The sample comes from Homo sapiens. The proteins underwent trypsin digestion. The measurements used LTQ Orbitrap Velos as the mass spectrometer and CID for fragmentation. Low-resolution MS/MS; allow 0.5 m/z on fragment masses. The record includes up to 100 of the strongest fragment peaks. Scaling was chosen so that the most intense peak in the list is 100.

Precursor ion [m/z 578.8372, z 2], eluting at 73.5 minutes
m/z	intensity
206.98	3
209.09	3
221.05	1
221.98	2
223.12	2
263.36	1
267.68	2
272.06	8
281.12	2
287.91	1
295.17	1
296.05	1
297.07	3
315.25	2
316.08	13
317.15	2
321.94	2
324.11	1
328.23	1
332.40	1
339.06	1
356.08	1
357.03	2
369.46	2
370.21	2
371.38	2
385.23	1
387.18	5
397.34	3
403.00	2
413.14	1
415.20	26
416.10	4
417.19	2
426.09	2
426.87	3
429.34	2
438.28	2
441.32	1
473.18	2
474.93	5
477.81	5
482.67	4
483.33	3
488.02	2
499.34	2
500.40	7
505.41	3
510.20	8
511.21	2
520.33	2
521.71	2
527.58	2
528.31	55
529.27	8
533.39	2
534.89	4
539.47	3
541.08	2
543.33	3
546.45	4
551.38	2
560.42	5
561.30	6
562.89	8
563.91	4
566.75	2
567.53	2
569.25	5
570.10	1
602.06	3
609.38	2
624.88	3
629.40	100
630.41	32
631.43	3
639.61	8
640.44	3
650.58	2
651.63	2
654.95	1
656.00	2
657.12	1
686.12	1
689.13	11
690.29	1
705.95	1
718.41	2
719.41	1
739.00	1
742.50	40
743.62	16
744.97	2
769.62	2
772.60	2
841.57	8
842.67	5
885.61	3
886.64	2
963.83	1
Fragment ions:
y2 +PR	272.06
y5 +PFL	629.40
y6 +L	742.50
y7 +V	841.57
y8^2 +L	477.81
b3 +SDL	316.08
b4 +V	415.20
b5 +L	528.31
b8 +PFL	885.61
b4-H2O	397.34
b5-H2O	510.20
a4	387.18
b4 isotope	416.10
b5-H2O isotope	511.21
b5 isotope	529.27
y5 isotope	630.41
y6 isotope	743.62
y7 isotope	842.67
b8 isotope	886.64
Rank 1: SDLVLPFLPR [0.99]
Elemental formula: C55H89N13O14
Calculated monoisotopic mass: 1155.6652 Da
Precursor mass error: -4.6 ppm
Share of listed intensity explained: 63%
Backbone bonds with an ion: 5 of 9
Species: Homo sapiens
Order taken from the database: S1-D2, P6-L8, P9-R10